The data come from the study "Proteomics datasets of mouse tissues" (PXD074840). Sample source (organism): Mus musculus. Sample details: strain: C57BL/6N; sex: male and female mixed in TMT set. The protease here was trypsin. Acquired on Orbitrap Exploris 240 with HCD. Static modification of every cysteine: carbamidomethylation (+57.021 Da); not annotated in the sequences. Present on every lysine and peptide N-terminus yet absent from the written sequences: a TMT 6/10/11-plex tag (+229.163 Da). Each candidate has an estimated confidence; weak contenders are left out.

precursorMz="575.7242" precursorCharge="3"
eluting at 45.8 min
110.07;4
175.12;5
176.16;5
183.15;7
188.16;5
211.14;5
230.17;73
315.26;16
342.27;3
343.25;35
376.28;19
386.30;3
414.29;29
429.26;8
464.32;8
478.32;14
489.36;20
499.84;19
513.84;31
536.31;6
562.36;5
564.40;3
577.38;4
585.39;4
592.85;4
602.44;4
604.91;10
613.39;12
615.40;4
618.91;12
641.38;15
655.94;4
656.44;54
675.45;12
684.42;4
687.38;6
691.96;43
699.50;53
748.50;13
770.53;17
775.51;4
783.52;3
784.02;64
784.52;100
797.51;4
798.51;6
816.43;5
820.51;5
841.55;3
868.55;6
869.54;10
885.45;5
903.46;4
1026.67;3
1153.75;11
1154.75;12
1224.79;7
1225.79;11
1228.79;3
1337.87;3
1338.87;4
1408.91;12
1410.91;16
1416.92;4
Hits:
#1 IAPSKAPILK | 99%
PTMs: only the fixed ones; Elemental formula: C73[13C]12H148N15[15N]3O18; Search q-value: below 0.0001; Protein match: Kininogen-1 (Kng1, O08677); Position in protein: 127-136; Protein's organism: Mus musculus
Peak annotations:
- 376.28: y_1
- 489.36: y_2
- 602.44: y_3
- 699.50: y_4
- 770.53: y_5
- 564.40: y_6++
- 656.44: y_8++
- 691.96: y_9++
- 343.25: b_1
- 414.29: b_2
- 478.32: b_5++
- 1026.67: b_6
- 513.84: b_6++
- 562.36: b_7++
- 618.91: b_8++
- 675.45: b_9++
- 315.26: a_1
- 386.30: a_2
- 183.15: int. PI-CO
- 211.14: int. PI
- 613.39: int. APSK
- 230.17: cleaved tag